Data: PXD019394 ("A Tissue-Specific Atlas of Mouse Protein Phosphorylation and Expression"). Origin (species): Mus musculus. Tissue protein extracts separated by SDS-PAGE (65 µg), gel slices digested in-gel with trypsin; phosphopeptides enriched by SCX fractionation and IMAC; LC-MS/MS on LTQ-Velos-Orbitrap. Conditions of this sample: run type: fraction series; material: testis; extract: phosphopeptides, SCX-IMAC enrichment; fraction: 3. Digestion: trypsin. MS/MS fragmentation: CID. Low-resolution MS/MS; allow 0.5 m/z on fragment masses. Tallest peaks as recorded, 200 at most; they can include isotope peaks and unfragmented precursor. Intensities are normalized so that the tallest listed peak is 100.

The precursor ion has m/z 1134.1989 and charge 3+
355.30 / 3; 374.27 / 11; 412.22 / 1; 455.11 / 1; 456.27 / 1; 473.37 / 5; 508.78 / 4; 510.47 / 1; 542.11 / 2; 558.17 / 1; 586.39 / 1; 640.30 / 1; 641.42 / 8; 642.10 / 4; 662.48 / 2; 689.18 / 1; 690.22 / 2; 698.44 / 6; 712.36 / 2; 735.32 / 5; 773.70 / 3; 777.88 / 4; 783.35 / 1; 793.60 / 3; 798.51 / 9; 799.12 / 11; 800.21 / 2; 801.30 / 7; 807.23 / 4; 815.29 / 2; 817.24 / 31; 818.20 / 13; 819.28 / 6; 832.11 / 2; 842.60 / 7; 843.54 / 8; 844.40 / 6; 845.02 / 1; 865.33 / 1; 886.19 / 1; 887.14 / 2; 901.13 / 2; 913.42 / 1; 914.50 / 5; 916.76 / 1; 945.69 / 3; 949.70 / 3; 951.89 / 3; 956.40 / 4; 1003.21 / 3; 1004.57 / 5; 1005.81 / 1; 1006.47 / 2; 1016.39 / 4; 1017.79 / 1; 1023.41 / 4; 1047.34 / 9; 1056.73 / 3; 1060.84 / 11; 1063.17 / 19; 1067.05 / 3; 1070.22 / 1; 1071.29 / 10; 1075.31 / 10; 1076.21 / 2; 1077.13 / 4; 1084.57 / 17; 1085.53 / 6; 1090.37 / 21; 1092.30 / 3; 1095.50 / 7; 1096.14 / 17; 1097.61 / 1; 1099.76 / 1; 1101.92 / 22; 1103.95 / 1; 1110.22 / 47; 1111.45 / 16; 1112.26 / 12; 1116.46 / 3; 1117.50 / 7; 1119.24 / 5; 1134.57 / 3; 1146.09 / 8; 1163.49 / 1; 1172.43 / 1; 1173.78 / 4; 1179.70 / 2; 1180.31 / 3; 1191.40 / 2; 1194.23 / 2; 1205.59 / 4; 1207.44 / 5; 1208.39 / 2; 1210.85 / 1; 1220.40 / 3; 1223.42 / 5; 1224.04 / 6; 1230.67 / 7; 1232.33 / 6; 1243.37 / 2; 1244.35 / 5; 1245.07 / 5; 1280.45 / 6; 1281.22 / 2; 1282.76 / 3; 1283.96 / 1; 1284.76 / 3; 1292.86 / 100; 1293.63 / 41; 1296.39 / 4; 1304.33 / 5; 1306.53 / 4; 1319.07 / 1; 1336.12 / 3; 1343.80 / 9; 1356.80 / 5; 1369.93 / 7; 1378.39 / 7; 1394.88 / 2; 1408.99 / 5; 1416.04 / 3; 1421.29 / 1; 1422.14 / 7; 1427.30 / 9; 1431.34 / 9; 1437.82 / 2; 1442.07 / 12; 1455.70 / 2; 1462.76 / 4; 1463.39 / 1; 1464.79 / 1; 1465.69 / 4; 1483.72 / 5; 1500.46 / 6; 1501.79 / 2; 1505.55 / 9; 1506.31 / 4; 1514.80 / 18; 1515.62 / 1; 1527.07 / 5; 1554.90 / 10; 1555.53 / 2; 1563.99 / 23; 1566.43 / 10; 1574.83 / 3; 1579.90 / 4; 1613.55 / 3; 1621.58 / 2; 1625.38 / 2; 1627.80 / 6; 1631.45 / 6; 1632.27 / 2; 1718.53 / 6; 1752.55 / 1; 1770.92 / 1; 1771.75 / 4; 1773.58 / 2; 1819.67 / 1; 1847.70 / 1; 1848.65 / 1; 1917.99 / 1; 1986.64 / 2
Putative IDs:
1) SPPM[Oxidation]EMQPPVS[Phospho]PQQSEC[Carbamidomethyl]NPVGALQELVVQK - tentative, 55%
2) SPPMEM[Oxidation]QPPVS[Phospho]PQQSEC[Carbamidomethyl]NPVGALQELVVQK - doubtful, 30%
Protein match: RISC-loading complex subunit TARBP2 (Tarbp2, P97473); Protein positions: 141-170; Organism: Mus musculus; Observed mass: 3399.575 Da
Fragment assignments for the first candidate:
374.27: y3
473.37: y4
843.54: y7
956.40: y8
1084.57: y10
1394.88: y13
1554.90: y14
842.60: y15++
1146.09: y20++
1292.86: y23++
1356.80: y24++
1422.14: y25++
817.24: b7
1343.80: b24++
1563.99: b28++
1627.80: b29++
799.12: b7-H2O
1613.55: b14-NH3
1230.67: b23-H3PO4++
1060.84: b18++ or b19-H3PO4++
1110.22: b20-H3PO4++ or b10
1505.55: b27-H2O++ or b27-NH3++
1101.92: prec-H3PO4+++
818.20: b7 iso1
844.40: y7 iso1
1085.53: y10 iso1